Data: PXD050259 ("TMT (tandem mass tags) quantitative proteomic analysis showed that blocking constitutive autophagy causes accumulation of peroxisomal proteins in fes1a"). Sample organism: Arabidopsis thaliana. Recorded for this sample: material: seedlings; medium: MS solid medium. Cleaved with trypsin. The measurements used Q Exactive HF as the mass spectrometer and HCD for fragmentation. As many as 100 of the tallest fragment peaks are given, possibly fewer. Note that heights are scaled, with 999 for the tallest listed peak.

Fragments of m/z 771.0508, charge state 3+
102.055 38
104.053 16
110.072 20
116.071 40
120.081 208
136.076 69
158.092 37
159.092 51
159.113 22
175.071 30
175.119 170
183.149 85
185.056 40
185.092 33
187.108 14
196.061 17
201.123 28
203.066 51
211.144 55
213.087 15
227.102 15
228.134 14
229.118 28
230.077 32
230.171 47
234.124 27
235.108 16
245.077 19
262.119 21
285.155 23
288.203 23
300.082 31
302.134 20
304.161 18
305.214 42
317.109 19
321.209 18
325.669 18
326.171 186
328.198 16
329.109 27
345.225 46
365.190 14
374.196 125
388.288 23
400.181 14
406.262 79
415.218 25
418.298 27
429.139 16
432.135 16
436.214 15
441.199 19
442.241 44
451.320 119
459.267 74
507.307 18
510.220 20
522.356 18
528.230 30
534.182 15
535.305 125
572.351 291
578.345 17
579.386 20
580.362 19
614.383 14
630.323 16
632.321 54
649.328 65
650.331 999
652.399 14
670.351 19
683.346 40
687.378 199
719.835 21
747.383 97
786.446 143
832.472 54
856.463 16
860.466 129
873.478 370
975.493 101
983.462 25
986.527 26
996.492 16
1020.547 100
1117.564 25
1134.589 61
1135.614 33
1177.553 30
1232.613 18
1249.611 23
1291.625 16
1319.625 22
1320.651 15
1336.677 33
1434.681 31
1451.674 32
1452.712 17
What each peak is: 650.331 (b3), 873.478 (y8), 572.351 (y5), 120.081 (Imm-F), 687.378 (y6), 326.171 (internal DPL), 175.119 (y1), 786.446 (y7), 860.466 (b5), 535.305 (b2), 975.493 (b6), 1020.547 (y9), 747.383 (b4), 183.149 (internal PL-CO), 406.262 (b1), 459.267 (y4), 1134.589 (y10), 211.144 (internal PL), 632.321 (b3-H2O), 832.472 (a5), 203.066 (internal DS), 345.225 (y3), 442.241 (y4-NH3), 305.214 (tag ion), 185.056 (internal DS-H2O), 102.055 (Imm-E), 158.092 (y1-NH3), 185.092 (internal DP-CO), 230.077 (internal DN), 1451.674 (y13), 175.071 (internal DS-CO), 528.230 (internal PLDSD), 1177.553 (b8), 229.118 (internal LD), 201.123 (internal LD-CO), 234.124 (internal NF-CO), 415.218 (internal SVDL), 1117.564 (y10-NH3), 1249.611 (y11), 285.155 (internal LNG), 288.203 (y2), 1319.625 (y12-NH3), 159.113 (internal SV-CO), 262.119 (internal NF), 302.134 (internal SVD), 441.199 (internal DPLD), 317.109 (internal SDN), 245.077 (internal ED), 670.351 (y6-NH3), 507.307 (a2), 328.198 (y3-NH3), 432.135 (internal DSDN), 235.108 (internal FS), 213.087 (internal DP), 400.181 (internal DLNG), 187.108 (internal SV), 228.134 (internal LN)
Rank 1: (+304.21)-TEDPLDSDNFSVDLNGLR - firm
Mods: a TMTpro tag on the N-terminus; Calculated monoisotopic mass: 2310.1300 Da; Explained intensity: 78%; Cleavages seen: 17 of 17; Precursor neutral mass: 2310.131 Da; Residues the ladder does not order: none